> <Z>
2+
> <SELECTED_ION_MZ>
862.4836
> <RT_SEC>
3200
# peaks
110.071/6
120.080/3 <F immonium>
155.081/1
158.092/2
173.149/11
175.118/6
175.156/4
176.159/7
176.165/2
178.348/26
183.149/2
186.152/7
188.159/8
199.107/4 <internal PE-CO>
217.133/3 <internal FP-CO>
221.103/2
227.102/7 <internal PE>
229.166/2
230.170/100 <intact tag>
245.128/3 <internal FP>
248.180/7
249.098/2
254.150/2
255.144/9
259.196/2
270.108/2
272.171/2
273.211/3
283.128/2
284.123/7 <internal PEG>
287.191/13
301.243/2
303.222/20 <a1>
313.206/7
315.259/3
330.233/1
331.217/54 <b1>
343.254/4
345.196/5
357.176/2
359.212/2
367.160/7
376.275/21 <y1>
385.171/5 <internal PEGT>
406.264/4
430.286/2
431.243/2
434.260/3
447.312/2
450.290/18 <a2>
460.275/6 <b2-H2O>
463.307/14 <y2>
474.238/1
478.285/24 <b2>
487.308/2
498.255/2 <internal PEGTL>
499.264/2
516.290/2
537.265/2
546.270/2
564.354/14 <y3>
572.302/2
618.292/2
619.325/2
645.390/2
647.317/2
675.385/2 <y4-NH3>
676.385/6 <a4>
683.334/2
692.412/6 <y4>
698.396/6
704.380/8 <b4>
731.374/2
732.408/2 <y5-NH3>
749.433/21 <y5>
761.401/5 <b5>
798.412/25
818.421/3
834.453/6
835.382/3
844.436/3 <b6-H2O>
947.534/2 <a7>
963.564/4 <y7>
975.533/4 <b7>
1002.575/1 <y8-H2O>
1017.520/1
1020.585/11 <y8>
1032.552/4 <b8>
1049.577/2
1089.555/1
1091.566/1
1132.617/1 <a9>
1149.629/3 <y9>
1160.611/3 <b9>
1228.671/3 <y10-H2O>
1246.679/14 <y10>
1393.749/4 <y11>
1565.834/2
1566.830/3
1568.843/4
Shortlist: {"[+229.1629]-TFPEGTLGQTSK[+229.1629]": "99%"}
Mods: a TMT 6/10/11-plex tag on the N-terminus and a TMT 6/10/11-plex tag on K12
Elemental formula: C71[13C]8H128N16[15N]2O24
Calculated mass: 1722.9558 Da
Mass error: -1.8 ppm
Matched intensity: 62%
Protein's organism: Homo sapiens

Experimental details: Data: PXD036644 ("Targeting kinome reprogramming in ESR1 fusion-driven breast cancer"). The study covers Homo sapiens and Mus musculus. Protease: trypsin. For these measurements the instrument was LTQ Orbitrap and fragmentation was done by HCD.